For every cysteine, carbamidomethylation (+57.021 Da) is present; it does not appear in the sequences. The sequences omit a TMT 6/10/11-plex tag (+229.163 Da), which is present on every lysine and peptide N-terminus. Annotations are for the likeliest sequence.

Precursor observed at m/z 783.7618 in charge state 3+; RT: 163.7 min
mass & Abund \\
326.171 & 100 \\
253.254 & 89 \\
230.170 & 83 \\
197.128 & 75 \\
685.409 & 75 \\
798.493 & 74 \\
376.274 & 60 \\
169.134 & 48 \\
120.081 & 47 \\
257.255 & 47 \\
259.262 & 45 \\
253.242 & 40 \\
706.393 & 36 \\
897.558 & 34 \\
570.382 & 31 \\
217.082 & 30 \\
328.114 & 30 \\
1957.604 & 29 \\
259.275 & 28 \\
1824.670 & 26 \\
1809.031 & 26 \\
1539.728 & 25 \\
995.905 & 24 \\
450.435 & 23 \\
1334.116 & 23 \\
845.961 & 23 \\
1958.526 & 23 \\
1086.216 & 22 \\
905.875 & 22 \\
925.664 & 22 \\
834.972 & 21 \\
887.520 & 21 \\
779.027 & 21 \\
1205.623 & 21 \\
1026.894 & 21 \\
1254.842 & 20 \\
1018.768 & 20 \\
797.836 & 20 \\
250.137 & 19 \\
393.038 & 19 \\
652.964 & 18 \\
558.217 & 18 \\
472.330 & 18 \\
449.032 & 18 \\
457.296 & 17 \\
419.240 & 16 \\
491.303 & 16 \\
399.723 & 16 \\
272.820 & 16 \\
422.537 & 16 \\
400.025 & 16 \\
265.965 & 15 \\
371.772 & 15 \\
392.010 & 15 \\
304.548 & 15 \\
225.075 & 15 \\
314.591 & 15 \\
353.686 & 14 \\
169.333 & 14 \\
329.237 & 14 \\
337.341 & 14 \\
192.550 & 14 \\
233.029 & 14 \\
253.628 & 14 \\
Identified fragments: y1 +K (376.274) | y2 +D (491.303) | y4 +NT (706.393) | b1 +V (329.237) | b2 +Q (457.296) | b3 +I (570.382) | b4 +D (685.409) | b5 +I (798.493) | b6 +V (897.558) | immonium F (120.081) | intact tag (230.170)
Likeliest peptide: VQIDIVNFGEEAVNTDK
How sure: very high, 99%
Next best: none in contention
PTMs: only the fixed ones
Chemical formula: C98[13C]8H171N23[15N]2O34
Matched intensity: 27%
Bonds covered: 9 of 16
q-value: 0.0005
Organism: Mytilus galloprovincialis
Order not fixed by the main ion series: N7-V13, N14-T15

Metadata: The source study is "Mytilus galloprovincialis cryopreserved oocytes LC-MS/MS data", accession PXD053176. Sample organism: Mytilus galloprovincialis. Recorded for this sample: material: oocytes; multiplexed conditions: seawater control, DMSO 1.5 M, ethylene glycol 1.5 M, each cryoprotectant with flash freezing or monitored slow freezing; fraction: 4. For digestion, trypsin was used. Spectrometer: LTQ Orbitrap Elite.